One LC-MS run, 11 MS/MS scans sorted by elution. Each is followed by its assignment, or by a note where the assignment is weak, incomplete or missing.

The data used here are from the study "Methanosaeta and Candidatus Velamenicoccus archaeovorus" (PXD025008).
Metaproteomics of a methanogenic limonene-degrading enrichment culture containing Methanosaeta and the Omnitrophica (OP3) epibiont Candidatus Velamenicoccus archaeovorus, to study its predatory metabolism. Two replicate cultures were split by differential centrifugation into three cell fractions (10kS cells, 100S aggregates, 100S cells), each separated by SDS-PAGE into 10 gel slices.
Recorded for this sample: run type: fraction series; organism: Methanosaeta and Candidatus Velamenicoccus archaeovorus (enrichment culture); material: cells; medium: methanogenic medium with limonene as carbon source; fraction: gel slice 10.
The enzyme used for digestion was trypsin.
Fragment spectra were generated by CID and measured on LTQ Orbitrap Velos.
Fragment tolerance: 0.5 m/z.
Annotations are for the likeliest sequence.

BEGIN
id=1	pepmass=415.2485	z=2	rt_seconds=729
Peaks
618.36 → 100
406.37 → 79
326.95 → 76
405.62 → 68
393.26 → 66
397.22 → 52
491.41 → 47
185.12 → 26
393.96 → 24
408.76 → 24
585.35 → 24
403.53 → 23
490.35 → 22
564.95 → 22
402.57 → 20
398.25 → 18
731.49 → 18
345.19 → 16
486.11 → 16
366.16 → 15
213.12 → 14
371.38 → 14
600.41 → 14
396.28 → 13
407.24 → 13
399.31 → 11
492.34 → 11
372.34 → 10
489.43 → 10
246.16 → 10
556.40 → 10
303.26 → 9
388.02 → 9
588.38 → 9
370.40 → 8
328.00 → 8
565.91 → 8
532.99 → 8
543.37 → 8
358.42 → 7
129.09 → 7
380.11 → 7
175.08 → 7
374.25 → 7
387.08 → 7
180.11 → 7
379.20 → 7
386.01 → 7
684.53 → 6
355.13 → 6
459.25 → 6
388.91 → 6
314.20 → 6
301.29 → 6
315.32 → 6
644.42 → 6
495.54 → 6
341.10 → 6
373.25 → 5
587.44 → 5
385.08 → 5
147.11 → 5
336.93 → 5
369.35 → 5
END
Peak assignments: none
First choice: no confident match

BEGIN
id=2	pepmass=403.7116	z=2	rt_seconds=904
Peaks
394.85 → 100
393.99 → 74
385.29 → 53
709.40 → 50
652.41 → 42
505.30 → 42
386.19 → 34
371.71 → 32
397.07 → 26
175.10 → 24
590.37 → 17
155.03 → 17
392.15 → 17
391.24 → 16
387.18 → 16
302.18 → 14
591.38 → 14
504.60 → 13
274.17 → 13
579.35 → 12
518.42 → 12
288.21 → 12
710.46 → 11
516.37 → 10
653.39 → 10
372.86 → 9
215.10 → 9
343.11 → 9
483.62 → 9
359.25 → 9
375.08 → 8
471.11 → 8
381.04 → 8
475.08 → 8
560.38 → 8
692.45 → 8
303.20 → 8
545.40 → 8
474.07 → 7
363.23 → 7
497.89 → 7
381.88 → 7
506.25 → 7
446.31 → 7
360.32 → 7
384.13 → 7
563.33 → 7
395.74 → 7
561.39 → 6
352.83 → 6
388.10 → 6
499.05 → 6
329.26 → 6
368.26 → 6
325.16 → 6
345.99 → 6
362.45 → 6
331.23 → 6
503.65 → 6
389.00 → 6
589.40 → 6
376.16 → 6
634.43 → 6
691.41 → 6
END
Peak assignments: 175.10 -> y1 | 303.20 -> y2 | 505.30 -> y4 | 652.41 -> y5 | 709.40 -> y6 | 155.03 -> b2 | 302.18 -> b3 | 634.43 -> y5-H2O | 691.41 -> y6-H2O | 692.45 -> y6-NH3 | 385.29 -> b4-H2O | 274.17 -> a3 | 394.85 -> prec-H2O++ | 506.25 -> y4 iso1 | 653.39 -> y5 iso1 | 710.46 -> y6 iso1
First choice: PGFTTQR
Reliability: 80%

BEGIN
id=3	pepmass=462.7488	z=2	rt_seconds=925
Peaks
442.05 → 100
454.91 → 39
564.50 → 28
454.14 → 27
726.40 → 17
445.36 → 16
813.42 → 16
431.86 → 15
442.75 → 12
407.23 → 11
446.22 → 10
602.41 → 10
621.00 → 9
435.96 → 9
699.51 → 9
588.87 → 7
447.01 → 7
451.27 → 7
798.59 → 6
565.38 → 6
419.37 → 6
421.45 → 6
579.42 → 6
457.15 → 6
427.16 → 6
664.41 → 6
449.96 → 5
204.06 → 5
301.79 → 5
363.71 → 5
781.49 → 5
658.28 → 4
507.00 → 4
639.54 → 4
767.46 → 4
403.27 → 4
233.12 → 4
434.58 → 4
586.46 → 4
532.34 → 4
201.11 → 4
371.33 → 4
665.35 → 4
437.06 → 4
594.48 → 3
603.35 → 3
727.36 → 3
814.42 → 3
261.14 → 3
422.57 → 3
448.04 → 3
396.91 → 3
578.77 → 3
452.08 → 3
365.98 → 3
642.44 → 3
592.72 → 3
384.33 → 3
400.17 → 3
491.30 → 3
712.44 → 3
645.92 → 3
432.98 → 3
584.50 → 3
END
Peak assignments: none
First choice: no reliable match

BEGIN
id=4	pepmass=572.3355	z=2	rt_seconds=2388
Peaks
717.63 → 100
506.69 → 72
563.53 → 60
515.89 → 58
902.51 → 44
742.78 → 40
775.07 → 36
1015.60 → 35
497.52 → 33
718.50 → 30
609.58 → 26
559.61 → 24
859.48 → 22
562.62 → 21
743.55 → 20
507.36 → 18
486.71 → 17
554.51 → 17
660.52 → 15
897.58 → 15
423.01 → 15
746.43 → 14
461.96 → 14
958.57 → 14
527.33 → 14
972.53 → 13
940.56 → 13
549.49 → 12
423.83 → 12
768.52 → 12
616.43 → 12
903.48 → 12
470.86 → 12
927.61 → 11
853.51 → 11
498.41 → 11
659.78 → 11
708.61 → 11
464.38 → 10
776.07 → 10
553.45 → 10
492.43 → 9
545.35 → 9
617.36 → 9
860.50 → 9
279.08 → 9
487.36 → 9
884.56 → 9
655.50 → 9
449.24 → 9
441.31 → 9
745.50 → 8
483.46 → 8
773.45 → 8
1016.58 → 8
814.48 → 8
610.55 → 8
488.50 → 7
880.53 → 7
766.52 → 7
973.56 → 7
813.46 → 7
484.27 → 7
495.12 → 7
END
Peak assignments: 617.36 -> y5 | 746.43 -> y6 | 902.51 -> y8 | 1015.60 -> y9 | 527.33 -> b5 | 655.50 -> b6 | 768.52 -> b7 | 897.58 -> b8 | 880.53 -> b8-NH3 | 563.53 -> prec-H2O++ | 903.48 -> y8 iso1 | 1016.58 -> y9 iso1
First choice: KLGVEKLEDI
Reliability: 98%
Precursor error: +1.5 ppm

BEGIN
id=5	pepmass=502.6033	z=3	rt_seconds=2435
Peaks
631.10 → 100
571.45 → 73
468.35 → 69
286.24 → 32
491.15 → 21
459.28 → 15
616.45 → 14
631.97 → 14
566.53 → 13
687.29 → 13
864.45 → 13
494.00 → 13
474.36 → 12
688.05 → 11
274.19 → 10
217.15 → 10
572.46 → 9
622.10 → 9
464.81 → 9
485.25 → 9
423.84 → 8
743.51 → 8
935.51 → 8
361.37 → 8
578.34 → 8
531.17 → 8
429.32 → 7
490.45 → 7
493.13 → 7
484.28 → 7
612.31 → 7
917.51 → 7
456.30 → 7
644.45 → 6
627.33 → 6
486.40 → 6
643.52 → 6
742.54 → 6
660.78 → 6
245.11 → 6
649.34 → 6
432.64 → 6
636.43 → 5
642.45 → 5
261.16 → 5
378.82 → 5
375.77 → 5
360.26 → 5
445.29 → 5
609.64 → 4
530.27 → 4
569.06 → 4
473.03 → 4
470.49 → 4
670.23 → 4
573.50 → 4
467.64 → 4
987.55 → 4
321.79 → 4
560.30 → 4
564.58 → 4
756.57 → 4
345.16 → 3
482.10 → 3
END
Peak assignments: none
First choice: not identified

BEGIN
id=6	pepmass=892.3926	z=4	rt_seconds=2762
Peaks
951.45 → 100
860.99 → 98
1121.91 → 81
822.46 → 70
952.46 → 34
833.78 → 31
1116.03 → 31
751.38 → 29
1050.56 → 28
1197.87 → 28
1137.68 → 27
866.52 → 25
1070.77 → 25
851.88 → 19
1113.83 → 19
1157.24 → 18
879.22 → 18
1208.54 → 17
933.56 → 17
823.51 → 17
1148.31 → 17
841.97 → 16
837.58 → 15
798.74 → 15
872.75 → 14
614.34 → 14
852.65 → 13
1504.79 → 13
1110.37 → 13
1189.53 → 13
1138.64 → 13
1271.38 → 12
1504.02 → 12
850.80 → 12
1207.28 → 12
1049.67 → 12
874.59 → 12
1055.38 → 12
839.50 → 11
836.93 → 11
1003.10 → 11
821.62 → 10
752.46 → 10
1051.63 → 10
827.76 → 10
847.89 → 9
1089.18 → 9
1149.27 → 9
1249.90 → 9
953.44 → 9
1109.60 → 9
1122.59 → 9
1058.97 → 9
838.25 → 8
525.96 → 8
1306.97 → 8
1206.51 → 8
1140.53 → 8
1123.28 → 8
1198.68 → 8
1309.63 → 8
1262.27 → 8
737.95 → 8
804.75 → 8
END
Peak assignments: none
First choice: no peptide assigned

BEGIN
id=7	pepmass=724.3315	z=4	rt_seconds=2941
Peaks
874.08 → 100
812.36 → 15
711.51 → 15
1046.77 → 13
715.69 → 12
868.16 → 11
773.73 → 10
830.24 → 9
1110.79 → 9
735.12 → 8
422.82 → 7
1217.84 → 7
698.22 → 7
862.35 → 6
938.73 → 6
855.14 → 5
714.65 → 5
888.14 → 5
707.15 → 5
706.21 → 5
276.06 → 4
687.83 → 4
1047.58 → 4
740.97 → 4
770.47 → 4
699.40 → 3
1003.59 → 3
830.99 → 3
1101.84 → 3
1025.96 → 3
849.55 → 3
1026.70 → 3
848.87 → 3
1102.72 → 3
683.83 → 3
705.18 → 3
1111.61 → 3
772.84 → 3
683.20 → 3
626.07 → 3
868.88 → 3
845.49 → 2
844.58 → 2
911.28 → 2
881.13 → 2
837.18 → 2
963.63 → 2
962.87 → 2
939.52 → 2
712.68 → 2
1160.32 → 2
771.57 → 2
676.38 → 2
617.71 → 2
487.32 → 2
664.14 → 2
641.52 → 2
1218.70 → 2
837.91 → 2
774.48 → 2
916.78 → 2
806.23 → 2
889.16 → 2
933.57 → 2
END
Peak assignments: 844.58 -> y7 | 837.18 -> y13++ | 1110.79 -> y18++ | 1160.32 -> y19++ | 773.73 -> y19+++ | 1217.84 -> y20++ | 812.36 -> y20+++ | 874.08 -> y22+++ | 276.06 -> b2 | 1025.96 -> b17++ | 868.16 -> y22-H2O+++ or y22-NH3+++
First choice: FQGQDVESETTEFYKFNGYHQSPR
Reliability: 90%
Precursor error: +0.9 ppm

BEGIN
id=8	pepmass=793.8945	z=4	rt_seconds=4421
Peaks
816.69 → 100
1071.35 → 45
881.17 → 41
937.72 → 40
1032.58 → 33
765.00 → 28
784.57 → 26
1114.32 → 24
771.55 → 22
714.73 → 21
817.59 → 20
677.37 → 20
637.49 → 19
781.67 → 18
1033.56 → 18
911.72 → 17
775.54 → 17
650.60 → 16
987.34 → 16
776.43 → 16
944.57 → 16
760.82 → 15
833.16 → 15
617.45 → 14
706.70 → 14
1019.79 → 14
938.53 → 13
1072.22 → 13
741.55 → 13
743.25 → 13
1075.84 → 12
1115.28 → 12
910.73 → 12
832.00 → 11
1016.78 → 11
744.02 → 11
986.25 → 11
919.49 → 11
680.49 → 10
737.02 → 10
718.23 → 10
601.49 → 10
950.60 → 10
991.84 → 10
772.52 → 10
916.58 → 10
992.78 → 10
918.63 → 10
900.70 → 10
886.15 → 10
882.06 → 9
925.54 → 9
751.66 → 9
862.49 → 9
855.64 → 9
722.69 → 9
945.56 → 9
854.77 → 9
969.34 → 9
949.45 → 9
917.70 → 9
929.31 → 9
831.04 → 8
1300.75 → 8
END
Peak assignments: 617.45 -> y5 | 916.58 -> y8 | 816.69 -> y14++ | 881.17 -> y15++ | 937.72 -> y16++ | 987.34 -> y17++ | 1071.35 -> y19++ | 677.37 -> b6 | 862.49 -> b8 | 919.49 -> b9 | 1032.58 -> b10 | 771.55 -> b15++ | 950.60 -> b18++ | 1033.56 -> b10 iso1
First choice: AEEIAYGQGLPAVIEPNM[Oxidation]PM[Oxidation]IDAIVEDVR
Reliability: 90%
Precursor error: +0.7 ppm

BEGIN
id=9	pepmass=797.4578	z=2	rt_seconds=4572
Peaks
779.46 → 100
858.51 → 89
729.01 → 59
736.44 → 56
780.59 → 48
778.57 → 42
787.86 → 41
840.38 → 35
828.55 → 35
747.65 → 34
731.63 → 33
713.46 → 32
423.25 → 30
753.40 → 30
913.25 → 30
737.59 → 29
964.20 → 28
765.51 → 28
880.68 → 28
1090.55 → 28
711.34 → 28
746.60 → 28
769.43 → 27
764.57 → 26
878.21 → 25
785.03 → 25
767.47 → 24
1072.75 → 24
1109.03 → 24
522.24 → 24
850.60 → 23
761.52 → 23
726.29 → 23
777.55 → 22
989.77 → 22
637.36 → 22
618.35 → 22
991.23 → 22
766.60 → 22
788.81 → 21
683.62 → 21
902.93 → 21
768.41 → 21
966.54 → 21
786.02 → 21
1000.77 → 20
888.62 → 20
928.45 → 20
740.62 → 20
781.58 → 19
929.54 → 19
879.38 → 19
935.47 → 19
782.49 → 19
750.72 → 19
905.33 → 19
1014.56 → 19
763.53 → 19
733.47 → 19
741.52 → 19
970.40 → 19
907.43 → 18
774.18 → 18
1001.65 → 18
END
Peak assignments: 761.52 -> y7 | 858.51 -> y8 | 1072.75 -> y10 | 423.25 -> b4 | 522.24 -> b5 | 637.36 -> b6 | 736.44 -> b7 | 737.59 -> b7 iso1
First choice: [Gln->pyro-Glu]-QVVIVDVPLNTITVT
Reliability: 30%

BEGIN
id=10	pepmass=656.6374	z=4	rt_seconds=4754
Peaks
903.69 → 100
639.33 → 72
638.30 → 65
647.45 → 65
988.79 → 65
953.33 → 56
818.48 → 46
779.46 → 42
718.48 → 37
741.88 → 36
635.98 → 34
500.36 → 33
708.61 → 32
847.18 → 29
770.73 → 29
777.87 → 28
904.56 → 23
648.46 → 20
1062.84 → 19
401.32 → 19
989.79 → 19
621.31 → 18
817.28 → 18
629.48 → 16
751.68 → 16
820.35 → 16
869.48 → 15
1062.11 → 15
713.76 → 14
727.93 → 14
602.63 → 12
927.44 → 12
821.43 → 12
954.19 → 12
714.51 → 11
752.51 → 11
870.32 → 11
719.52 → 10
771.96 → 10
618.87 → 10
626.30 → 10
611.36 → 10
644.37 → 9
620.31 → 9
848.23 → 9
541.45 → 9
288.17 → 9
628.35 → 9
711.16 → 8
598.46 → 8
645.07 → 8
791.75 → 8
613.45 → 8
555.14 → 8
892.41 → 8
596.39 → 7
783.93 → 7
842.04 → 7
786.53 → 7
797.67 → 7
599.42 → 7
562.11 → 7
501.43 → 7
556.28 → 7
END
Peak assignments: none
First choice: no confident match

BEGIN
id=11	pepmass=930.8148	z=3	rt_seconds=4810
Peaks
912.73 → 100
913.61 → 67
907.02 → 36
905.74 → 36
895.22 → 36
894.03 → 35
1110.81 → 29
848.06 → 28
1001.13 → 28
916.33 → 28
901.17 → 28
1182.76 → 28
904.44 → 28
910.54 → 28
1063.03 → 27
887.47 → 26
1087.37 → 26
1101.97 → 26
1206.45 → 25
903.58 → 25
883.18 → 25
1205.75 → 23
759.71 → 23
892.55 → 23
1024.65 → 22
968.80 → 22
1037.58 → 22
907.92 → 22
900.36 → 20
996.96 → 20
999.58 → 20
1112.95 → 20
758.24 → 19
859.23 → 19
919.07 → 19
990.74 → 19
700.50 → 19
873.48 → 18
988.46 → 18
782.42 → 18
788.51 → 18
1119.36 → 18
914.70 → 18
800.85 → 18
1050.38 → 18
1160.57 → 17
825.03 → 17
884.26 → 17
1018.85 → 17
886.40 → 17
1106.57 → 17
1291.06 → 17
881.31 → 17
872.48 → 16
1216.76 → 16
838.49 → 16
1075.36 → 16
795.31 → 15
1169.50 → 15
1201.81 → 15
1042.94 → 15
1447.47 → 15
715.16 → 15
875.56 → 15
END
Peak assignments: none
First choice: unassigned